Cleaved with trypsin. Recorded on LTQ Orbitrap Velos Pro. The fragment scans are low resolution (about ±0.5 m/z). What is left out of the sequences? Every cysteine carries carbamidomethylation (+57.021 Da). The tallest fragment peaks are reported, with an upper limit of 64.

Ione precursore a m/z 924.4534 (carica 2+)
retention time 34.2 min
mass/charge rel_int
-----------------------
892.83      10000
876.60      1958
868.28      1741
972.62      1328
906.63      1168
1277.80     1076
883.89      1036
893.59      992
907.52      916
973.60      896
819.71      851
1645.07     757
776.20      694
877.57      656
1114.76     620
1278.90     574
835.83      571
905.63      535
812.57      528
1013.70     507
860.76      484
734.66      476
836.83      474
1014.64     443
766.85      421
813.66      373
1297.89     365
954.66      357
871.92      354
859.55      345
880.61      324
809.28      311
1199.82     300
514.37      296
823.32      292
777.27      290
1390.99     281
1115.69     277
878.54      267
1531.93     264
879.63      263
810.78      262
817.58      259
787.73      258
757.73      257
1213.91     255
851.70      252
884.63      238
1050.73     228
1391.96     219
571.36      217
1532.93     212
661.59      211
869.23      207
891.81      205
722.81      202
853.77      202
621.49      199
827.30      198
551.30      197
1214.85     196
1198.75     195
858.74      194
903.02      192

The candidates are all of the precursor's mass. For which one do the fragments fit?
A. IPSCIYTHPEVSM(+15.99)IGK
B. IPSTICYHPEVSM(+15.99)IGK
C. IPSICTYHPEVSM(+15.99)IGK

Answer: A
Counting the matched b and y ions gives 19 for A, 14 for B and 16 for C.

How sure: confident
Identified fragments:
876.60  y8
868.28  y15++
972.62  b8
1277.80  y11
973.60  b8 13C
819.71  y14++
1645.07  b14
776.20  y13++
877.57  y8 13C
1114.76  y10
1278.90  y11 13C
1013.70  y9
734.66  b6
1297.89  b11
954.66  b8-H2O
1390.99  y12
1115.69  y10 13C
1531.93  b13
817.58  b7-H2O
1391.96  y12 13C
571.36  b5
1198.75  b10